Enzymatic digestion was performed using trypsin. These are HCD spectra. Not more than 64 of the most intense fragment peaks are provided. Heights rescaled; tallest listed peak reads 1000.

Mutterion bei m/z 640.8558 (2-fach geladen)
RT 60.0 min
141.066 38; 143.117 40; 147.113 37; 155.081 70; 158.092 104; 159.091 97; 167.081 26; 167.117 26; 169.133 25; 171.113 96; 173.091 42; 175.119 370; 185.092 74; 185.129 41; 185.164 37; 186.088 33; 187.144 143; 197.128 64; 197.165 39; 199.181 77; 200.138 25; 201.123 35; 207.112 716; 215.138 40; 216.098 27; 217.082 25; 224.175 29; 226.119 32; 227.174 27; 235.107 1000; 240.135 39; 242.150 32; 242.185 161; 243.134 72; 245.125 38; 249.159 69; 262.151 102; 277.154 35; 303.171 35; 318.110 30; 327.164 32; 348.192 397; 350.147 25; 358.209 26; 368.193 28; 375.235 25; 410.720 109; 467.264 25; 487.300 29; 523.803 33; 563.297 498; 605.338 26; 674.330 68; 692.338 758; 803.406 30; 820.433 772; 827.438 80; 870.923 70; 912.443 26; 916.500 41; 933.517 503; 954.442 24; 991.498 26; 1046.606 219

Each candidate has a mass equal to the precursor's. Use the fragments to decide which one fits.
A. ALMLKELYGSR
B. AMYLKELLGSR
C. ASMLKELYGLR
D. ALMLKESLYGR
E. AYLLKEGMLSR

The answer is E.

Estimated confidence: firm
Peaks accounted for: 175.119 (y1) | 262.151 (y2) | 375.235 (y3) | 563.297 (y5) | 692.338 (y6) | 820.433 (y7) | 410.720 (y7(2+)) | 933.517 (y8) | 467.264 (y8(2+)) | 1046.606 (y9) | 523.803 (y9(2+)) | 605.338 (y10(2+)) | 235.107 (b2) | 348.192 (b3) | 158.092 (y1-NH3) | 245.125 (y2-NH3) | 358.209 (y3-NH3) | 674.330 (y6-H2O) | 803.406 (y7-NH3) | 916.500 (y8-NH3) | 207.112 (a2) | 199.181 (internal LL-CO) | 201.123 (internal LS) | 227.174 (internal LL) | 242.185 (internal LK) | 249.159 (internal YL-CO) | 277.154 (internal YL) | 318.110 (internal EGM)